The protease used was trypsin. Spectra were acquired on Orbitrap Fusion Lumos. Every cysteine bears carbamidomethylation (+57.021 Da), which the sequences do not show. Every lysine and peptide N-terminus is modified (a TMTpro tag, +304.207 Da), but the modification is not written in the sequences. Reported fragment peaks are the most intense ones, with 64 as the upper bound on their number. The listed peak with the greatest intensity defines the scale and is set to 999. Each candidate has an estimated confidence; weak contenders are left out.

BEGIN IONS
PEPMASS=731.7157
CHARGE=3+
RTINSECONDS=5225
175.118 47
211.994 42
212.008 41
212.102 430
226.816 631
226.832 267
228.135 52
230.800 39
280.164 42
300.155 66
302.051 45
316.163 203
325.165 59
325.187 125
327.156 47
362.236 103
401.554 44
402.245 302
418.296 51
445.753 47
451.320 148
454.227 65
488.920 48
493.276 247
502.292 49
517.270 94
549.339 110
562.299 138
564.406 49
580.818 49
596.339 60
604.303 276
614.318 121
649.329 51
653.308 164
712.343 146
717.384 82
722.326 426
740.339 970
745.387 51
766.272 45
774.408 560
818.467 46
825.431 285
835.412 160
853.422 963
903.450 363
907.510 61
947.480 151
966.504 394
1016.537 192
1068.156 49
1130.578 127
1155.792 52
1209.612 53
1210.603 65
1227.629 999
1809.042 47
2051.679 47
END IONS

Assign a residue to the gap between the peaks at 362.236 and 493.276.
It works out to 131.040, which fits methionine (M) (residue mass 131.040).

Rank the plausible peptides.
GMCSLIPNLEGISDNIR
Estimated confidence: 0.99

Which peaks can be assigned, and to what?
175.118,y1
212.102,int(PN)
228.135,int(NL)
300.155,int(LEG)
325.187,int(IPN)
362.236,b1
402.245,y3
454.227,int(PNLE)
493.276,b2
517.270,y4
604.303,y5
614.318,y11 2+
653.308,b3
712.343,a4
717.384,y6
722.326,b4-H2O
740.339,b4
774.408,y7
825.431,a5
835.412,b5-H2O
853.422,b5
903.450,y8
966.504,b6
1016.537,y9
1130.578,y10
1209.612,y11-H2O
1210.603,y11-NH3
1227.629,y11

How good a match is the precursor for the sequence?
The error is -0.1 ppm, given a calculated m/z of 731.7157.

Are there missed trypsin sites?
Zero missed sites.

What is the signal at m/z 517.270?
The m/z 517.270 peak is y4, meaning the last 4 residues (DNIR), charge 1+.

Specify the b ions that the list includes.
b1, b2, b3, b4, b5 and b6.